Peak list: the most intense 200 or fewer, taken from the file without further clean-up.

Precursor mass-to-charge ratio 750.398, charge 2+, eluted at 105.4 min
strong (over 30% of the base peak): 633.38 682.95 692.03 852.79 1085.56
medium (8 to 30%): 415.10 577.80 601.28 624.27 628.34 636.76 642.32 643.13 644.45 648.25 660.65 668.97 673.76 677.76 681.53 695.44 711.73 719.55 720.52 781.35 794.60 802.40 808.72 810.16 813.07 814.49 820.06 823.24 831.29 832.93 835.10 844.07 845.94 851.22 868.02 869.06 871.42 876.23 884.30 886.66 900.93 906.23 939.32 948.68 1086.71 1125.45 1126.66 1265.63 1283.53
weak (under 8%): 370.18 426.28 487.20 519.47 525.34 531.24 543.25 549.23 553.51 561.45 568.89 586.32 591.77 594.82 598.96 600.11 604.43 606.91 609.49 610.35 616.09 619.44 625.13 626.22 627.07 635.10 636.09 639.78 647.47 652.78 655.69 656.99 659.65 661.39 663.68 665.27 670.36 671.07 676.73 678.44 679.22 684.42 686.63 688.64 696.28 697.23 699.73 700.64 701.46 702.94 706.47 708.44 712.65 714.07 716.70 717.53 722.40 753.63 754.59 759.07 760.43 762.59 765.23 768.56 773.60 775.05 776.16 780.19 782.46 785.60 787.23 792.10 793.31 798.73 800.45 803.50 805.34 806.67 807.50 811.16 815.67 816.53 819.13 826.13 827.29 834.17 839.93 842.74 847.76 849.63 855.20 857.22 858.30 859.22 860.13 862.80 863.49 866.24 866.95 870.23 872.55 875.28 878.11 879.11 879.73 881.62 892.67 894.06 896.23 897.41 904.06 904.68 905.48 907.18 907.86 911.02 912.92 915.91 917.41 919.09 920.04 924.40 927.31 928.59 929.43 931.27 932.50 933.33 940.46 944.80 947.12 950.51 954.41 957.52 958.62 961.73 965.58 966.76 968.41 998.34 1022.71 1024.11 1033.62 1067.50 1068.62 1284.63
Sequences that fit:
1) DLWPRIASN[+0.9840]AGTVV: high
Mods: deamidation on N9 | Chemical formula: C67H106N18O21 | Explained intensity: 23% | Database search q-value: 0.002 | From protein: Large ribosomal subunit protein uL14A (rpl2301, P0CT60) | Neutral mass: 1498.781 Da | Residues the ladder does not order: D1-W3, P4-I6, N9-A10, G11-T12
Peak identities:
  648.25 y7
  1085.56 y11
  415.10 b3
  781.35 b6
  939.32 b8
  1125.45 b10
  1283.53 b12
  692.03 b13 2+
  1265.63 b12-H2O
  633.38 b12-H2O 2+
  682.95 b13-H2O 2+
  782.46 b6 isotope
  940.46 b8 isotope
  1086.71 y11 isotope
  1284.63 b12 isotope

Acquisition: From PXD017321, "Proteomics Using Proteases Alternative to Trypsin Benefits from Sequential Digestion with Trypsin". The material is from Schizosaccharomyces pombe OY26. Recorded for this sample: strain: oy26; material: whole cell lysate; extract: in-gel digest with AspN. The sample was digested using Asp-N. MS instrument: LTQ Orbitrap Elite | fragmentation: CID. Fragment masses are of low resolution, good to about 0.5 m/z.